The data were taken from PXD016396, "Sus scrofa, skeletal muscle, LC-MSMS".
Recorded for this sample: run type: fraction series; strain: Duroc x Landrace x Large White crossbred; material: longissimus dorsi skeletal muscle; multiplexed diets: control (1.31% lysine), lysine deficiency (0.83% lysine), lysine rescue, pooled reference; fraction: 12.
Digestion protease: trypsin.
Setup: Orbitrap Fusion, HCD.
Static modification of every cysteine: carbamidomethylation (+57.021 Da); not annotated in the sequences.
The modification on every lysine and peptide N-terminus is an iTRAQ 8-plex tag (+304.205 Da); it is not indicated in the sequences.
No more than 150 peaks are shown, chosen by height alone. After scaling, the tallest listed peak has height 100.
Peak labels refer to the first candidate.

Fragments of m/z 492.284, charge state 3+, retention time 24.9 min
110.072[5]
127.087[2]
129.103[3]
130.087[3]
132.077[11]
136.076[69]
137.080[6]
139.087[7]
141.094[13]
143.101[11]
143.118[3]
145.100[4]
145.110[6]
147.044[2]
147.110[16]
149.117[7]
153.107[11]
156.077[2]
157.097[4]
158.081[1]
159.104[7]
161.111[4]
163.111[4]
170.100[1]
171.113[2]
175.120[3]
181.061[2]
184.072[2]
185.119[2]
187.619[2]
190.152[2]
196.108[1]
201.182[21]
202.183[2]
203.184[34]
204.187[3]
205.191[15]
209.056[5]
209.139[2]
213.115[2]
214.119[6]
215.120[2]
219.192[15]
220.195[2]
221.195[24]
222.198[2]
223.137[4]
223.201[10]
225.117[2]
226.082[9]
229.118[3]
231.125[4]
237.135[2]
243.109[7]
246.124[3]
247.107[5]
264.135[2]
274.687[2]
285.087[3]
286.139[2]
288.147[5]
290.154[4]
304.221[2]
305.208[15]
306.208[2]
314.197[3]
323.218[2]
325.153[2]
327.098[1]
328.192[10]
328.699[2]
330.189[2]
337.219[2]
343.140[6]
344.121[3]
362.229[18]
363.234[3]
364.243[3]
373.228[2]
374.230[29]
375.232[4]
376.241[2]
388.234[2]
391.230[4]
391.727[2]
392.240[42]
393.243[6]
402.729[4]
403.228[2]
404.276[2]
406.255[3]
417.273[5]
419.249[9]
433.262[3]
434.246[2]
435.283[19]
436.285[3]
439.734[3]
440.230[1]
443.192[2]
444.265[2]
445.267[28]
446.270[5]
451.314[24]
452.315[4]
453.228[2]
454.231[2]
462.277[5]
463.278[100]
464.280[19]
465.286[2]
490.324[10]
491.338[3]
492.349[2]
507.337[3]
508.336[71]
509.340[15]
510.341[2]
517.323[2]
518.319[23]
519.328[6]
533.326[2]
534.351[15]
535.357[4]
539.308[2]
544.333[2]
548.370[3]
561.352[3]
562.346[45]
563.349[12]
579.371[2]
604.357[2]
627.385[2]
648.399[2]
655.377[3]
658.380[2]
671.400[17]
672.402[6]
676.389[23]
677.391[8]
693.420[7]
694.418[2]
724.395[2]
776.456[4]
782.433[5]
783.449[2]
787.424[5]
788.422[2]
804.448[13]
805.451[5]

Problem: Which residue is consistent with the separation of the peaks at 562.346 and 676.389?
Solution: Taking the difference yields 114.043, in agreement with asparagine (N), residue mass 114.043.

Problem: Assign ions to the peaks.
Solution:
ion	m/z
y1 +K	451.314
y2 +G	508.336
y3 +Y	671.400
b1 +S	392.240
b2 +A	463.278
b3 +V	562.346
b4 +N	676.389
b5 +Q	804.448
y2-H2O	490.324
y4-NH3	782.433
b2-H2O	445.267
b3-H2O	544.333
b4-H2O	658.380
b5-NH3	787.424
a1	364.243
a2	435.283
a3	534.351
a5	776.456
internal AV-CO	143.118
internal AV	171.113
internal VN	214.119
internal NQ	243.109
imm(Y)	136.076
whole tag	305.208
imm(Y) iso1	137.080
internal VN iso1	215.120
whole tag iso1	306.208
b1 iso1	393.243
a2 iso1	436.285
b2-H2O iso1	446.270
y1 iso1	452.315
b2 iso1	464.280
b2 iso2	465.286
y2 iso1	509.340
y2 iso2	510.341
a3 iso1	535.357
b3 iso1	563.349
y3 iso1	672.402
b4 iso1	677.391
b5-NH3 iso1	788.422
b5 iso1	805.451

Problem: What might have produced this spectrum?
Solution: SAVNQYGK
Posterior probability: 99%
Close rivals: nothing close

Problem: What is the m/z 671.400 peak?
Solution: m/z 671.400 represents y3, namely the last 3 residues (YGK), charge 1+.